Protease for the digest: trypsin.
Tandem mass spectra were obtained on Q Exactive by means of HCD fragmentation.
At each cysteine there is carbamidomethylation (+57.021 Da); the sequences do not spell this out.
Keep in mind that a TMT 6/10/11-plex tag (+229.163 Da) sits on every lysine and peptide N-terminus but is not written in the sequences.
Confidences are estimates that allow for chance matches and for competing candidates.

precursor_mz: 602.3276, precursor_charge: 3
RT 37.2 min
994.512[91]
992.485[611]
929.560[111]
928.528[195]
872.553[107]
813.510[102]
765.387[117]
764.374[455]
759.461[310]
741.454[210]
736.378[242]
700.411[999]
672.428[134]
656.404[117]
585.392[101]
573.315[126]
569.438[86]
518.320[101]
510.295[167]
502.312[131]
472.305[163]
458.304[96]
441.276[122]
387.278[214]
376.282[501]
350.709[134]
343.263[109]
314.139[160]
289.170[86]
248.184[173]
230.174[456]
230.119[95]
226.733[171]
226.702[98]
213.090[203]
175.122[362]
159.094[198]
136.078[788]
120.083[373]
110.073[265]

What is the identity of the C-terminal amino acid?
Arginine (R).

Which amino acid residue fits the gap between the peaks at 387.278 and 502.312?
A residue mass of 115.027, that of aspartate (D), matches the observed gap of 115.034.

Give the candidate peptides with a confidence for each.
PGGCYLDIPTDVLR
Reliability: 0.99
Alternatives: none

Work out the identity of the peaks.
175.122  y1
387.278  y3
502.312  y4
700.411  y6
350.709  y6²⁺
928.528  y8
441.276  b3
764.374  b5
992.485  b7
736.378  a5
314.139  int. PTD
136.078  imm. Y
230.174  whole tag
765.387  b5 13C

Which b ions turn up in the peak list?
b3, b5 and b7.

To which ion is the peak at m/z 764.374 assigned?
The signal at m/z 764.374 corresponds to b5, namely the first 5 residues (PGGCY), charge 1+.